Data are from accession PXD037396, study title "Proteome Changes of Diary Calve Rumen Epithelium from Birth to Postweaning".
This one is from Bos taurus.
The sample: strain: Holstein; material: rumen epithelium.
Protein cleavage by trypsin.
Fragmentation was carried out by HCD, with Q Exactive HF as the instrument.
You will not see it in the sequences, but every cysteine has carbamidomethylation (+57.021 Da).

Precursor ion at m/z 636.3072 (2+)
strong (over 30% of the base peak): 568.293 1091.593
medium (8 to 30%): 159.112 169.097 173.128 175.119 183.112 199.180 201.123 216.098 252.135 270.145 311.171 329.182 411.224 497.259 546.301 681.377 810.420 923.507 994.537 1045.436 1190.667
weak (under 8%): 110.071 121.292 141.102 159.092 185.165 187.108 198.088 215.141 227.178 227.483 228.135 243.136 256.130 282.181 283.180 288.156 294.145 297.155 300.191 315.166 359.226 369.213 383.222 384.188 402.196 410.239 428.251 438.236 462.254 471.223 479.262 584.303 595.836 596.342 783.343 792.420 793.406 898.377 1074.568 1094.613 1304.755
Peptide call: LIFDSVDFCR
Match confidence: probable, 90%
Formula: C57H86N14O17S
Precursor error: -1.4 ppm
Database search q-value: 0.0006
Assignments: y1 175.119, a2 199.180, b2 227.178, y6 783.343, y7 898.377, y8 1045.436
Likely interfering peptide: ISSVQSIVPALEIANAHR (3+, m/z 635.69): b2 201.123, b3 288.156, y4 497.259, y5 568.293, y6 681.377, y7 810.420, y8 923.507, y9 994.537, y10 1091.593, y11 1190.667